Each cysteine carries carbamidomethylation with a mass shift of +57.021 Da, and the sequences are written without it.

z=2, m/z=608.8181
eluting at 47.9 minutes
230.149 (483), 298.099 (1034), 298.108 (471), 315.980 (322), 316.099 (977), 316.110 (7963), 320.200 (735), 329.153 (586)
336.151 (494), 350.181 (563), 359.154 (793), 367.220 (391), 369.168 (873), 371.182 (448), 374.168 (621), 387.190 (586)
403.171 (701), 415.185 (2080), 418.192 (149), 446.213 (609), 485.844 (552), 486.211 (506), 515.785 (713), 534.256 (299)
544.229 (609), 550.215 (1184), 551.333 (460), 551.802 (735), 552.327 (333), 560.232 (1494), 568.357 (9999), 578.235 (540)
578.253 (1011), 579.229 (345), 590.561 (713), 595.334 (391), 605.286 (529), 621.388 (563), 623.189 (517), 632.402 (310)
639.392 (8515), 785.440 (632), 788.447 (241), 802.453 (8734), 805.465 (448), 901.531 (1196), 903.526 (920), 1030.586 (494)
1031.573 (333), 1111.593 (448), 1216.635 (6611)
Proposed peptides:
* DAEVYAPAKPR	0.99
Modified residues: none
Calculated monoisotopic mass: 1215.6248 Da
Matched intensity: 73%
Bond coverage: 5 of 10
Source protein: Starch-binding associating with outer membrane (SAMN05444388_102377, A0A1M5J402)
Residues: 171-181
Species: Flavobacterium johnsoniae
Observed mass: 1215.622 Da
Residues whose order the peaks leave open: D1-A2, P7-R11
Labelled peaks:
- b3-H2O, 298.099
- b3, 316.110
- y6++, 320.200
- a4, 387.190
- b4, 415.185
- y9++, 515.785
- y5-NH3, 551.333
- b5-H2O, 560.232
- y5, 568.357
- b5, 578.253
- y6, 639.392
- y7-NH3, 785.440
- y7, 802.453
- y8, 901.531
- y9, 1030.586
- precursor, 1216.635

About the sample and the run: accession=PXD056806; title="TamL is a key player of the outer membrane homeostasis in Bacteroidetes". Sample organism: Flavobacterium johnsoniae. Conditions of this sample: medium: CYE medium. Peptides were produced with trypsin as the protease. For these measurements the instrument was timsTOF Pro.